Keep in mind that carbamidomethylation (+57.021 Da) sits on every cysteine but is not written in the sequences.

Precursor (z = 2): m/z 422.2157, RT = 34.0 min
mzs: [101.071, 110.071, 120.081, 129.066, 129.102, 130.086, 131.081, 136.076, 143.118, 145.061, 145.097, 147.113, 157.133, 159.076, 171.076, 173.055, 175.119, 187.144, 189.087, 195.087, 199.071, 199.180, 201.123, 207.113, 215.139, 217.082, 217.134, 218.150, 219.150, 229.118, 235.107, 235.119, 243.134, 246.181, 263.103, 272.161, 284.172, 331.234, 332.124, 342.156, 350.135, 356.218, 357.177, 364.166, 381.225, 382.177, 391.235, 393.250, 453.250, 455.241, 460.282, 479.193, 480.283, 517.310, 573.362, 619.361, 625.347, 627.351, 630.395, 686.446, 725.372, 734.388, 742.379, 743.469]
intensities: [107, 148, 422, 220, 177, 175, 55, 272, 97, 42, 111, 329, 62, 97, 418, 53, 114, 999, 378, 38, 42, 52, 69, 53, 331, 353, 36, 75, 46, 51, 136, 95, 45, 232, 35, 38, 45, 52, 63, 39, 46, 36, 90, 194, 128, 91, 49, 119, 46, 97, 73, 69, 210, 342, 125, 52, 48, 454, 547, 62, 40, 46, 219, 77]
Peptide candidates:
1. TDFSFVK (99%)
PTMs: none | Molecular formula: C40H58N8O12 | Theoretical neutral mass: 842.4174 Da | Matched intensity: 37% | Observed mass: 842.417 Da | Order taken from the database: none
What each peak is: 120.081 is Imm-F | 129.102 is y1-18 | 130.086 is y1-17 | 147.113 is y1 | 189.087 is a2 | 199.071 is b2-18 | 217.082 is b2 | 246.181 is y2 | 332.124 is internal-DFS-18 | 350.135 is internal-DFS | 364.166 is internal-FSF-18 | 382.177 is internal-FSF | 393.250 is y3 | 480.283 is y4 | 627.351 is y5 | 742.379 is y6
Probably mixed in: TGLLEIAK [z=2] - 159.076 is b2 | 218.150 is y2 | 272.161 is b3 | 331.234 is y3 | 573.362 is y5 | 686.446 is y6 | 743.469 is y7

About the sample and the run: The proteins had been digested by trypsin. The instrument in this experiment was Orbitrap Fusion; ions were fragmented by HCD.